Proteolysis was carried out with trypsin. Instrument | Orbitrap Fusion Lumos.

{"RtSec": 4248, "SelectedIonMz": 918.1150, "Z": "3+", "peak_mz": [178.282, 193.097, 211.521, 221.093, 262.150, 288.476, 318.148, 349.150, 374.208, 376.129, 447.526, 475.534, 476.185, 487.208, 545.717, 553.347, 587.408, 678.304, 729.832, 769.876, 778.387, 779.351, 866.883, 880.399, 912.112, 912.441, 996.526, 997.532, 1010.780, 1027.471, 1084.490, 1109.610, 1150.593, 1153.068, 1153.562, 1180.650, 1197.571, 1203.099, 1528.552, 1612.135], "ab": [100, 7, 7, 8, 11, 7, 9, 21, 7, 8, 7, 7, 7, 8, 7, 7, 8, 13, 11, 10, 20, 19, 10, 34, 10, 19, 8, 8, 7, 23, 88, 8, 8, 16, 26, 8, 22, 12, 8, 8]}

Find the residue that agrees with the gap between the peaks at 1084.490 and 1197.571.
The gap comes to 113.081. The residue that fits is leucine or isoleucine (L/I), residue mass 113.084.

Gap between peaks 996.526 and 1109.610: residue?
It works out to 113.084, which fits leucine or isoleucine (L/I) (residue mass 113.084).

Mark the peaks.
ion	m/z
y2+	262.150
y6+	678.304
y7+	779.351
y8+	880.399
y9+	1027.471
y10+	1084.490
y11+	1197.571
y13++	729.832
y22++	1153.068
b2+	221.093
b3+	349.150
b10+	996.526
b11+	1109.610
b12+	1180.650
b15++	778.387
b15-NH3++	769.876
a2+	193.097
precursor-H2O+++	912.112
precursor-NH3+++	912.441
internal-M(+15.99)IG	318.148
internal-NNM(+15.99)	376.129
b10+ 13C	997.532
y22++ 13C	1153.562

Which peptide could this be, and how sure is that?
GYQVGGAIHIIANNM(+15.99)IGFTTESAESR
Estimated confidence: very high

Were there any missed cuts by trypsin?
None were missed.

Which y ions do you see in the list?
y2, y6, y7, y8, y9, y10, y11, y13 and y22.

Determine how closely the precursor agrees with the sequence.
The deviation from the calculated m/z of 918.1168 is -2.0 ppm.